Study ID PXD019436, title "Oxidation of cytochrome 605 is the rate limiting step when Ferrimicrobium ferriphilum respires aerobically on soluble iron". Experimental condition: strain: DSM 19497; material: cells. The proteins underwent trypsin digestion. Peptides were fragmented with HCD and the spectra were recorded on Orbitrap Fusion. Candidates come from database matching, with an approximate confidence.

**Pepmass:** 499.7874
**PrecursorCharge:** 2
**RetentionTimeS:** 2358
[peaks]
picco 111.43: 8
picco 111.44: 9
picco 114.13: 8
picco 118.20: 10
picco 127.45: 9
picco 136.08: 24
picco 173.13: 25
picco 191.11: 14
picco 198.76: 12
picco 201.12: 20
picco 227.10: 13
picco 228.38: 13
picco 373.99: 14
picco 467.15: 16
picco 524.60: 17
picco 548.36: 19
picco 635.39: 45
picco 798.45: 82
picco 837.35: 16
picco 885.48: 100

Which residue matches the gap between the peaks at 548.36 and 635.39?
Gap 87.03: serine (S), residue mass 87.03.

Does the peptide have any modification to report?
None.

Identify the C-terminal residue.
Arginine, written R.

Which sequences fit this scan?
{"ISYSLLFR": "confident"}

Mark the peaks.
m/z 885.48: y7
m/z 798.45: y6
m/z 635.39: y5
m/z 173.13: a2
m/z 136.08: imm(Y)
m/z 201.12: b2
m/z 548.36: y4

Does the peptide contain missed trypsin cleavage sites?
It has none.

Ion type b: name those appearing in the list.
b2.